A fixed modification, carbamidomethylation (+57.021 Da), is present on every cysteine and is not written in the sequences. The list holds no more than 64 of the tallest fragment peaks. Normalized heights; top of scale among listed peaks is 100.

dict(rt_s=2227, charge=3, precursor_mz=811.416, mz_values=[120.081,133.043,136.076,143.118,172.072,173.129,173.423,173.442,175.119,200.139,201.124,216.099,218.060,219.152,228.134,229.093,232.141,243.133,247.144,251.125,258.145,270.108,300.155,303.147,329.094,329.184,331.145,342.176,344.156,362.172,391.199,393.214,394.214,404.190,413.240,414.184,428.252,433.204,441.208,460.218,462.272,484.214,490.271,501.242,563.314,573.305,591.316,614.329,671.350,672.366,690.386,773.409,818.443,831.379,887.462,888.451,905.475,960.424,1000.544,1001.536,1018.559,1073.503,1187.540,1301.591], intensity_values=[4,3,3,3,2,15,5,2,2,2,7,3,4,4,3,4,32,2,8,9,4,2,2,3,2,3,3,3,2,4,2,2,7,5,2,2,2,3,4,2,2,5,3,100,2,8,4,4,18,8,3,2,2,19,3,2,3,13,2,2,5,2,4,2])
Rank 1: TVGYGLVTNIINGGLECGIPGDGR (0.99)
Chemical formula: C104H170N30O35S
Monoisotopic mass: 2431.2166 Da
Intensity explained: 81%
Cleavages seen: 17 of 23
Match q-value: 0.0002
Observed mass: 2431.226 Da
Fragment matches:
ion	m/z
imm(C(cam))	133.043
imm(Y)	136.076
internal NG	172.072
a2	173.129
y1	175.119
internal NI-CO	200.139
b2	201.124
internal TN	216.099
internal CG	218.060
internal NI	228.134
internal NGG	229.093
y2	232.141
internal LE	243.133
y5++	251.125
b3	258.145
internal PGD	270.108
internal GLE	300.155
internal TNI	329.184
internal CGI	331.145
internal INGG	342.176
internal GYGL	391.199
y4	404.190
internal LVTN	428.252
b5-H2O	460.218
y5-NH3	484.214
y5	501.242
b6-H2O	573.305
b6	591.316
y6	614.329
y7	671.350
b7	690.386
y8	831.379
b9-H2O	887.462
b9-NH3	888.451
b9	905.475
y9	960.424
b10-H2O	1000.544
b10-NH3	1001.536
b10	1018.559
y10	1073.503
y12	1187.540
y13	1301.591

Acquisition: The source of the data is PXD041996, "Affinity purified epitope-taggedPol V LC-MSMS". Sample organism: Arabidopsis thaliana. RNA polymerase V was affinity purified from an Arabidopsis thaliana T87 cell line stably expressing FLAG-tagged NRPE1 and analysed by LC-MS/MS to confirm its subunit composition, supporting a cryo-EM structure of the Pol V elongation complex bound to KTF1. A single run was acquired. Recorded for this sample: strain: T87 cell line; material: cultured cells; genotype: stably expressing 3xFLAG-10xHis-NRPE1 and GFP; extract: anti-FLAG affinity purified Pol V complex; medium: JPL3 medium. The protease here was trypsin. Spectra from Q Exactive, fragmentation method HCD.